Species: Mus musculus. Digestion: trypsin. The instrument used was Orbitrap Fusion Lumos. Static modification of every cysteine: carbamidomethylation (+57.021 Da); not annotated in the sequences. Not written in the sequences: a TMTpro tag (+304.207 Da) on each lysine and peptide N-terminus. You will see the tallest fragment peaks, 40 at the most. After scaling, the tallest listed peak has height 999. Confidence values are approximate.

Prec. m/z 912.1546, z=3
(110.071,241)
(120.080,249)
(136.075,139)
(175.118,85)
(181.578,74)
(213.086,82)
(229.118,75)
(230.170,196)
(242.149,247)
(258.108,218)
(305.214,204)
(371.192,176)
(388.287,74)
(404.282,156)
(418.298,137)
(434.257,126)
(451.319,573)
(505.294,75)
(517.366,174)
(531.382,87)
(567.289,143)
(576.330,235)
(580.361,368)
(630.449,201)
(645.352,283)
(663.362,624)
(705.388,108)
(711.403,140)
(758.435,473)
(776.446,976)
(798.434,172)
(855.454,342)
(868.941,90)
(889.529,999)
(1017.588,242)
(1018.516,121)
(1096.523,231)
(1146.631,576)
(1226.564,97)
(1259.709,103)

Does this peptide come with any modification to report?
No, none.

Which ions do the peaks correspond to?
451.319: y1+ +K; 580.361: y2+ +E; 711.403: y3+ +M; 798.434: y4+ +S; 855.454: y5+ +G; 1018.516: y6+ +Y; 434.257: b1+ +E; 505.294: b2+ +A; 576.330: b3+ +A; 663.362: b4+ +S; 776.446: b5+ +I; 889.529: b6+ +L; 1017.588: b7+ +Q; 1146.631: b8+ +E; 1259.709: b9+ +L; 645.352: b4-H2O+; 758.435: b5-H2O+; 229.118: internal VE; 242.149: internal LQ; 258.108: internal QE; 371.192: internal LQE; 136.075: immonium Y; 305.214: tag ion

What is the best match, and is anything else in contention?
- EAASILQELQVETYGSMEK (very strong, 99%)

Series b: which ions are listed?
b1, b2, b3, b4, b5, b6, b7, b8 and b9.

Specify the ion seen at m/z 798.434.
m/z 798.434 is y4+: the last 4 residues (SMEK), charge 1+.

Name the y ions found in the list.
y1, y2, y3, y4, y5 and y6.

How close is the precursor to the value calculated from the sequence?
The error is +1.0 ppm relative to the theoretical m/z of 912.1537.